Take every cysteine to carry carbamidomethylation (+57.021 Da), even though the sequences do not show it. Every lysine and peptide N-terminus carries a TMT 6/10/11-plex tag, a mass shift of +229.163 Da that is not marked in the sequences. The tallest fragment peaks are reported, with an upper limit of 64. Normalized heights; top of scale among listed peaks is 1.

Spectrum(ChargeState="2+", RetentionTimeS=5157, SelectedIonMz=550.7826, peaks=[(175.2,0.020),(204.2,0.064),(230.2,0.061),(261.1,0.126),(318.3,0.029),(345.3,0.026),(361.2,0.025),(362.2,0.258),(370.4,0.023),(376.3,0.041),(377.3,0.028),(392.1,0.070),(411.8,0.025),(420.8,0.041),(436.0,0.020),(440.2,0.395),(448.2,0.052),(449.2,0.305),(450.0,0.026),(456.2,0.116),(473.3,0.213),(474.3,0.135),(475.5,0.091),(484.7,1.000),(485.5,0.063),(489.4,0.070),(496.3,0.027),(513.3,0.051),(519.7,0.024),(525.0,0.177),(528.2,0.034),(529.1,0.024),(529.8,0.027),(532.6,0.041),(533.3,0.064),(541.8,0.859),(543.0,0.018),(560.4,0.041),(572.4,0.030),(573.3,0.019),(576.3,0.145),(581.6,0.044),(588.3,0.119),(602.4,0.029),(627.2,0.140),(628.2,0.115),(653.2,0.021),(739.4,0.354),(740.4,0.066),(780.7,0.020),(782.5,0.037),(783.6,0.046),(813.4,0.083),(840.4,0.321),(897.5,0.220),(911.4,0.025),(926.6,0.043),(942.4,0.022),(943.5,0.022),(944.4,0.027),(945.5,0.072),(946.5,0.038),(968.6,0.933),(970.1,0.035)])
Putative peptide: FAQYTGAN
Probability: 0.99
PTMs: only the fixed ones; Calculated mass: 1099.5501 Da; Precursor error: +0.5 ppm; Bonds covered: 6 of 7; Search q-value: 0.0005; From protein: Small ribosomal subunit protein uS2 (PAPYR_6278, A0ABQ8UFG5); Position in protein: 401-408; Protein's organism: Paratrimastix pyriformis; Measured neutral mass: 1099.551 Da; Cleavage: one end was not made by the enzyme; Stretches of unproven order: F1-A2
Ion assignments: 204.2 is y2 | 261.1 is y3 | 362.2 is y4 | 525.0 is y5 | 653.2 is y6 | 576.3 is b3 | 739.4 is b4 | 840.4 is b5 | 897.5 is b6 | 968.6 is b7 | 541.8 is parent-H2O^2 | 740.4 is b4 iso1

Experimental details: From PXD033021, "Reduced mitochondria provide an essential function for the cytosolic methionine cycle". The sample material stems from Paratrimastix pyriformis. Digestion of the proteins employed trypsin. Data were collected with CID fragmentation on Orbitrap Fusion. Expect fragment mass errors of up to 0.5 m/z.